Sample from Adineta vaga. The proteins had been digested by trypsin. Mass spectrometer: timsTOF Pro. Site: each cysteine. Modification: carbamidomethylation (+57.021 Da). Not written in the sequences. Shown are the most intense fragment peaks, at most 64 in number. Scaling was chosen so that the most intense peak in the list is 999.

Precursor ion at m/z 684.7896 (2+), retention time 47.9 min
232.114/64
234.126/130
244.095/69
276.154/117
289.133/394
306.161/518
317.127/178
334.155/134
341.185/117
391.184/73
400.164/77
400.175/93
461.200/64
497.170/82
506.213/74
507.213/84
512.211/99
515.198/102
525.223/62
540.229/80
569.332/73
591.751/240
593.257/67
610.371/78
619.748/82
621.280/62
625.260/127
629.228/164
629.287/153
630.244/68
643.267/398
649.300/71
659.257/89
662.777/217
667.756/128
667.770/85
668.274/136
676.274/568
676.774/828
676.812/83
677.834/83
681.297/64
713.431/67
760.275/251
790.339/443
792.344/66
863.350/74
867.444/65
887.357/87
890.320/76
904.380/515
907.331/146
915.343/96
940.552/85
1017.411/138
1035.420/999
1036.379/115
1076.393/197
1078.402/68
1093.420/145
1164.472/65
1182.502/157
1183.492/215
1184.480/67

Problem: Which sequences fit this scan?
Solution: WFMNFHDDEK - high, 99%

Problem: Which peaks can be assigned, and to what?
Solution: 276.154 y2, 391.184 y3, 506.213 y4, 643.267 y5, 790.339 y6, 904.380 y7, 1035.420 y8, 1182.502 y9, 591.751 y9^2, 334.155 b2, 1093.420 b8, 625.260 y5-H2O, 887.357 y7-NH3, 1017.411 y8-H2O, 1164.472 y9-H2O, 1076.393 b8-NH3, 306.161 a2, 676.274 prec-NH3^2, 400.164 int(FHD), 540.229 int(FMNF), 676.774 prec-NH3^2 iso1